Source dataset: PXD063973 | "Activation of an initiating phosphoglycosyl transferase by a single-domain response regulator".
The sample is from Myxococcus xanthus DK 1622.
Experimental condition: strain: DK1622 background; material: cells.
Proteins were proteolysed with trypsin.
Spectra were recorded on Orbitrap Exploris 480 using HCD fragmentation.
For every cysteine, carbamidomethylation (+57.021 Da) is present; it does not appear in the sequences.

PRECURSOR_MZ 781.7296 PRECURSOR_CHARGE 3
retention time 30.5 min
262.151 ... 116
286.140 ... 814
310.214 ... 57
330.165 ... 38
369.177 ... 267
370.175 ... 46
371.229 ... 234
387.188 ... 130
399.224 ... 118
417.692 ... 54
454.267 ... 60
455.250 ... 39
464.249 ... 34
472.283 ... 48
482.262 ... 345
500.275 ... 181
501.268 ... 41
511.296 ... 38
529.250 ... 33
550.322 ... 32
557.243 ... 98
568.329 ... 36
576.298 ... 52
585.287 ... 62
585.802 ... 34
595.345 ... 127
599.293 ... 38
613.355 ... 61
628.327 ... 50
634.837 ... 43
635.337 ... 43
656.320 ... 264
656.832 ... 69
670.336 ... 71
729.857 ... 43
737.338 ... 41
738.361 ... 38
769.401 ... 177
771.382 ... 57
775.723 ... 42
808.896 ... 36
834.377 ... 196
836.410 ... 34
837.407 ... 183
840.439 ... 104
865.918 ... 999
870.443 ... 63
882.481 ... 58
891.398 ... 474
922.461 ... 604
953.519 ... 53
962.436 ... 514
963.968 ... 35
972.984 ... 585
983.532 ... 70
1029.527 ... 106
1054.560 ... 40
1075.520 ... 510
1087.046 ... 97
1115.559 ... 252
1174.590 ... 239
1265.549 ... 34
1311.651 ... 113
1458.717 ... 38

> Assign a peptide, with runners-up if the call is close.
IGDLTIGGSAFHVIAGPCSVESR
Confidence: near certain, 99%

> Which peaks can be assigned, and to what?
262.151 y2
834.377 y7
417.692 y7 2+
891.398 y8
962.436 y9
1075.520 y10
1174.590 y11
1311.651 y12
1458.717 y13
729.857 y13 2+
808.896 y15 2+
837.407 y16 2+
865.918 y17 2+
922.461 y18 2+
972.984 y19 2+
1029.527 y20 2+
1087.046 y21 2+
1115.559 y22 2+
286.140 b3
399.224 b4
500.275 b5
613.355 b6
634.837 b13 2+
482.262 b5-H2O
595.345 b6-H2O
576.298 b12-H2O 2+
371.229 a4
775.723 precursor-H2O 3+
330.165 int(DLT)
387.188 int(GDLT)
635.337 b13 2+ 13C

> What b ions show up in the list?
b3, b4, b5, b6 and b13.